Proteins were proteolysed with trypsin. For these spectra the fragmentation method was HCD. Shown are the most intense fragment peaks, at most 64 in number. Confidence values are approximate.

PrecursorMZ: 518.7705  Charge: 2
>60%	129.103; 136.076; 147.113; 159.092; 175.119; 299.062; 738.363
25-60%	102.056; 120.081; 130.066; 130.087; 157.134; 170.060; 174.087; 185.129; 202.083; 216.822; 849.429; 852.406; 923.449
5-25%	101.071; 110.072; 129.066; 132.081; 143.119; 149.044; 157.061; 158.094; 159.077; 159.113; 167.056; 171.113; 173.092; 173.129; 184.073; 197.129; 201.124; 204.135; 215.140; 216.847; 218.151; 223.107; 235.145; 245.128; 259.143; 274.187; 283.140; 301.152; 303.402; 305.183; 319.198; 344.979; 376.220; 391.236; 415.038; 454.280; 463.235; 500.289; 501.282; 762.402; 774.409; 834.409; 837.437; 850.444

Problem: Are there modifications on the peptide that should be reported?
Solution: Negative.

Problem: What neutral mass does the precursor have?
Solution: Using (m/z − 1.00728) × 2, the mass is 1035.526 Da.

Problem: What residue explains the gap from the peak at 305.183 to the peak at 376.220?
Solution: Taking the difference yields 71.037, in agreement with alanine (A), residue mass 71.037.

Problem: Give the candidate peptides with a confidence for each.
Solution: IAEEAFATGK
Chance of being right: 99%

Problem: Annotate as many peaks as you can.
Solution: 147.113 y(1) | 129.103 y(1)-H2O | 120.081 imm F | 157.134 a(2) | 185.129 b(2) | 130.087 y(1)-NH3 | 923.449 y(9) | 102.056 imm E | 852.406 y(8) | 376.220 y(4) | 305.183 y(3) | 204.135 y(2) | 834.409 y(8)-H2O

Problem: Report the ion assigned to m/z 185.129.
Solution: That peak, m/z 185.129, is b(2): the first 2 residues (IA), charge 1+.

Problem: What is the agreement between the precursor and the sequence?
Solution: Compared with the calculated m/z (518.7691), the error amounts to +2.7 ppm.